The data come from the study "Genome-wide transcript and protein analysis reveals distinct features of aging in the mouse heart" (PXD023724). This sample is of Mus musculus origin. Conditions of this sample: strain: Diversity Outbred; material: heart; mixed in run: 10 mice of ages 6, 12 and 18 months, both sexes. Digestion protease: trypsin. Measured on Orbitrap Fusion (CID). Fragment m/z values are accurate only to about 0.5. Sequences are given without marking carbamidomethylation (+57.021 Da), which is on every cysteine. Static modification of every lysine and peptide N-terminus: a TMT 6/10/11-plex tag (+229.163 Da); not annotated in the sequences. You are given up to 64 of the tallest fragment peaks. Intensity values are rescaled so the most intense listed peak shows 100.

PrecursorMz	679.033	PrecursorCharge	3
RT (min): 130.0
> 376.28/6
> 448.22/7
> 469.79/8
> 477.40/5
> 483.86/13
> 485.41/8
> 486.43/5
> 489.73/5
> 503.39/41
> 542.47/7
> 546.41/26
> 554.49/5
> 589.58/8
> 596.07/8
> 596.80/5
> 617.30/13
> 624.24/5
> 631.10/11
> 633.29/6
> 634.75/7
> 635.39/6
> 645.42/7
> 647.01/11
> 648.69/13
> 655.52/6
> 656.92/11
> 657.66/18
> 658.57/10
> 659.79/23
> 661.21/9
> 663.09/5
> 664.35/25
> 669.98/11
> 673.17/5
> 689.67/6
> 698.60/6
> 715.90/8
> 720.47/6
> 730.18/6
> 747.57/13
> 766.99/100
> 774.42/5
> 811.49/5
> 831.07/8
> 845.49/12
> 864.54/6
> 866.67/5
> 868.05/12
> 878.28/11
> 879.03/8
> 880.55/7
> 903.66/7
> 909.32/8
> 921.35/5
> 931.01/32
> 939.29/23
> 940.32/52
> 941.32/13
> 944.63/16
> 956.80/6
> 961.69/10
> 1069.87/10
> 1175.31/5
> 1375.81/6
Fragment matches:
* 483.86 = b_6++
* 485.41 = y_4-H2O+
* 503.39 = y_4+
* 542.47 = b_3+
* 617.30 = b_9++
* 655.52 = b_4+
* 673.17 = prec-H2O+++
* 747.57 = y_13++
* 766.99 = b_12++
* 811.49 = y_14++
* 831.07 = b_13++
* 868.05 = y_15++
* 880.55 = b_14++
* 931.01 = b_15++
Ranked matches: {"ALQICELPGLADQVTR with a sodium ion in place of a proton (+21.982 Da) (unlocalised)": "90%"}
Organism: Mus musculus; Measured neutral mass: 2034.077 Da